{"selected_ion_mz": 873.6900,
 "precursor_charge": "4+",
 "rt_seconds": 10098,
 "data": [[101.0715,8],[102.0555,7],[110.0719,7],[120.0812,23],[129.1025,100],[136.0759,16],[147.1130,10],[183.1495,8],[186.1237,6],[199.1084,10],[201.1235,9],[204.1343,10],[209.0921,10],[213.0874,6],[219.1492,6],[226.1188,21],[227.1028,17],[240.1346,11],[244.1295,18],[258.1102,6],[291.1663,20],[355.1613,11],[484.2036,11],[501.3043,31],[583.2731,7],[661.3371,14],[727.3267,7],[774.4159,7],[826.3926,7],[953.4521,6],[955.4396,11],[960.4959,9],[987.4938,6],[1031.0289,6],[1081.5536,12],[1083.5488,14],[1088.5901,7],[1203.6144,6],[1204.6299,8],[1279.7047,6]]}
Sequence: KDPEQEVEKFVTSNTQELGKDKWLC[Carbamidomethyl]PLSGK with an M+1 precursor (0.75); or KDPEQEVEKFVTSN[Deamidated]TQELGKDKWLC[Carbamidomethyl]PLSGK (0.10); or KDPEQEVEKFVTSNTQ[Deamidated]ELGKDKWLC[Carbamidomethyl]PLSGK (0.05)
Protein: Serrate RNA effector molecule homolog (SRRT, Q9BXP5) | Species: Homo sapiens | Precursor neutral mass: 3490.731 Da (M+1 peak)
Fragment matches under the best match:
101.07 imm. Q
102.06 imm. E
120.08 imm. F
129.10 y(1)-18
147.11 y(1)
186.12 y(2)-18
201.12 internal VT
204.13 y(2)
213.09 internal DP
226.12 b(2)-18
227.10 b(2)-17
244.13 b(2)
258.11 internal EQ
291.17 y(3)
355.16 b(6)-18(2+)
484.20 internal PEQE
501.30 y(5)
583.27 internal PEQEV
661.34 y(6)
727.33 b(6)
774.42 y(7)
826.39 b(7)
955.44 b(8)
960.50 y(8)
987.49 y(17)(2+)
1031.03 y(18)(2+)
1081.55 y(19)(2+)
1083.55 b(9)
1088.59 y(9)
1203.61 y(10)
1204.63 y(21)(2+)

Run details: Sample species: Homo sapiens. Sample conditions: material: peripheral blood mononuclear cells; treatment: inflammatory stimulation; extract: nuclear proteins; method: Q Exactive LC-MS/MS. The digesting enzyme was trypsin. Fragmentation was done with HCD.